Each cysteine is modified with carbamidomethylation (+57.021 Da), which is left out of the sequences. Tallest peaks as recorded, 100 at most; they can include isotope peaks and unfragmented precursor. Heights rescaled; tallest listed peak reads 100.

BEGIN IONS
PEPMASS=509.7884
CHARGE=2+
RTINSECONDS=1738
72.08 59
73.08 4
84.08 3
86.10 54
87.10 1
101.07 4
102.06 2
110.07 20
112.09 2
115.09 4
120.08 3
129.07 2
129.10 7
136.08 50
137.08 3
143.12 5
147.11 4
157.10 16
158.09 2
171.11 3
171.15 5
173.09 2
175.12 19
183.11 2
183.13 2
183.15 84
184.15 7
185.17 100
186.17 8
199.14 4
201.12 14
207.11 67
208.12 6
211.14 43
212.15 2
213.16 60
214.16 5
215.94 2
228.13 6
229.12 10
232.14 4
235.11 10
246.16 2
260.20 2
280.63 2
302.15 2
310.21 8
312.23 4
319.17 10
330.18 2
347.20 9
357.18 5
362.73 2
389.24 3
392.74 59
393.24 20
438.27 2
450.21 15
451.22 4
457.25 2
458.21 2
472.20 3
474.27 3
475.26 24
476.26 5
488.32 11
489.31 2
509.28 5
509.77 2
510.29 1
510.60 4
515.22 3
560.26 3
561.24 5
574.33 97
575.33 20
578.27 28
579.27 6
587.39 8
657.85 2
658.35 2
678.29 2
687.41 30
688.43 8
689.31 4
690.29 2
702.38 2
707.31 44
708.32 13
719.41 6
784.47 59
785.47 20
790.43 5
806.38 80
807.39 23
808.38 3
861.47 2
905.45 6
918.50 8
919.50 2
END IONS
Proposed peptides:
#1 AYPIVQTAR (prob. 99%)
Modifications: none; Formula: C46H75N13O13; Share of listed intensity explained: 56%; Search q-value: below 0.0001; Species: Frankia alni
Fragment matches: y5 (574.33), internal PI-CO (183.15), a2 (207.11), Imm-V (72.08), y7 (784.47), y7^2+ (392.74), Imm-L/I (86.10), Imm-Y (136.08), internal PI (211.14), y6 (687.41), y4 (475.26), y5 isotope (575.33), y7 isotope (785.47), y7^2+ isotope (393.24), y1 (175.12), b2 (235.11), y3 (347.20), internal PIV (310.21), internal PI-CO isotope (184.15), internal VQ (228.13), a2 isotope (208.12), y4 isotope (476.26), Imm-Q (101.07), Imm-V isotope (73.08), Imm-Y isotope (137.08), y8^2+ (474.27), y1-NH3 (158.09), internal TA (173.09), y4-H2O (457.25), internal PIVQ (438.27), y2 (246.16), internal PI isotope (212.15), Imm-R-NH3 (112.09), y3-NH3 (330.18), Imm-L/I isotope (87.10)
Apparently also in the isolation window: LVVEQMSGR, 2+, precursor 509.77. Ions: b2 (213.16), y2 (232.14), b3 (312.23), y3 (319.17), y4 (450.21), y5 (578.27), y6 (707.31), y7 (806.38), y8 (905.45)

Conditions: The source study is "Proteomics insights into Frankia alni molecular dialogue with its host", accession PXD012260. The biological source of the sample is Frankia alni ACN14a. Sample conditions: strain: ACN14a. Enzymatic digestion was performed using trypsin. Spectrometer: Q Exactive.